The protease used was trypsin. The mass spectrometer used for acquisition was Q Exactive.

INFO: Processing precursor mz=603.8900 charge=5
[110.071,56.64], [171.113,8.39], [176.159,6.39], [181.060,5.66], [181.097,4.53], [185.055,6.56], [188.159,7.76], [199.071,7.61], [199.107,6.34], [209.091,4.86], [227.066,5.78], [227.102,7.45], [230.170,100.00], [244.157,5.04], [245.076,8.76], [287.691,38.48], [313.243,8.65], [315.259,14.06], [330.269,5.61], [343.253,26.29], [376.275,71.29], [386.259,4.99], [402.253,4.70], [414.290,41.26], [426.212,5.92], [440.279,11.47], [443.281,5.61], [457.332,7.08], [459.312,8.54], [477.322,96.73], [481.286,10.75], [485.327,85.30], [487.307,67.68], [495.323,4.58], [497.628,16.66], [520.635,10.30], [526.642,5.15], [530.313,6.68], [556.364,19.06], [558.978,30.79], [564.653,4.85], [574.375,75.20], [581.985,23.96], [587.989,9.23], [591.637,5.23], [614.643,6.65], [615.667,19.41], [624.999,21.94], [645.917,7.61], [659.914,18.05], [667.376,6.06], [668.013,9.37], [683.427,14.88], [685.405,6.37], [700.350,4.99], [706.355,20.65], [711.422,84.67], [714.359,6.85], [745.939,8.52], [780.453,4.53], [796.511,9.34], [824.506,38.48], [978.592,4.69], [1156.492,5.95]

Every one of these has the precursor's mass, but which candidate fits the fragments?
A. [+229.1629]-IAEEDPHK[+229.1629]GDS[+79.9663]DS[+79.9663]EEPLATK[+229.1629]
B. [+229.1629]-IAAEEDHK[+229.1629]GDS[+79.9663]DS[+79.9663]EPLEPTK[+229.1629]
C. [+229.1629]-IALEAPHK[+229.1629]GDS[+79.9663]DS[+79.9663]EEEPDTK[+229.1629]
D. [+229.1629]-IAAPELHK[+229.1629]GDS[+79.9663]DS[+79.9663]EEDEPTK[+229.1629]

(D)

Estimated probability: 99%
Peak annotations: 230.170 (tag ion) | 477.322 (y2+) | 485.327 (b3+) | 711.422 (b5+) | 574.375 (y3+) | 376.275 (y1+) | 110.071 (Imm-H) | 414.290 (b2+) | 287.691 (y3++) | 824.506 (b6+) | 343.253 (b1+) | 556.364 (y3-H2O+) | 659.914 (b8++) | 497.628 (b10+++) | 683.427 (a5+) | 315.259 (a1+) | 440.279 (b8+++) | 481.286 (b7++) | 796.511 (a6+) | 245.076 (int ED) | 459.312 (y2-H2O+) | 745.939 (b10++) | 171.113 (int PT-CO) | 227.102 (int PE) | 457.332 (a3+) | 530.313 (int K[+229.1629]GD) | 685.405 (y4-H2O+) | 199.107 (int PT) | 227.066 (int ED-H2O) | 591.637 (b12+++) | 209.091 (int PE-H2O) | 495.323 (int HK[+229.1629]) | 181.097 (int PT-H2O) | 780.453 (b11-H3PO4++)